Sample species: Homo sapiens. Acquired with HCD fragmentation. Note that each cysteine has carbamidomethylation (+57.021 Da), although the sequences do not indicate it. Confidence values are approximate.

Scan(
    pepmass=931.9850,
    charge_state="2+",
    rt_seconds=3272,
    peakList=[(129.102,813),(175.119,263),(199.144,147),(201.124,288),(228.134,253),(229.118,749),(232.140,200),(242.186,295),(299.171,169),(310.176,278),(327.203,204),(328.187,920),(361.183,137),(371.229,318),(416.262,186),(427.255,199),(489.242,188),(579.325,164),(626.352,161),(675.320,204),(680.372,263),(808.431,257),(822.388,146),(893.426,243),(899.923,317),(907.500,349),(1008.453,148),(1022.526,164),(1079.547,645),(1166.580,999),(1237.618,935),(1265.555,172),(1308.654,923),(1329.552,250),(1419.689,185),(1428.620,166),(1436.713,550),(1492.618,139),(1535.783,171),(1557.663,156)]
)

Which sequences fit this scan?
Q[+0.9840]VVVQAASGDVQTYQIR
How sure: very high
Could also be: none found

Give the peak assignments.
y1 175.119
VV internal 199.144
a2 201.124
VQ internal 228.134
b2 229.118
VQA internal 299.171
b3-H2O 310.176
VVQ internal 327.203
b3 328.187
y3 416.262
b4 427.255
y4 579.325
b6 626.352
y5 680.372
y6 808.431
y7 907.500
y8 1022.526
y9 1079.547
y10 1166.580
y11 1237.618
y12 1308.654
y13-NH3 1419.689
y13 1436.713
y14 1535.783

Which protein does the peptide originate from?
Cyclic AMP-responsive element-binding protein 1 (CREB1, P16220), residues 225 to 241.

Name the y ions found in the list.
y1, y3, y4, y5, y6, y7, y8, y9, y10, y11, y12, y13 and y14.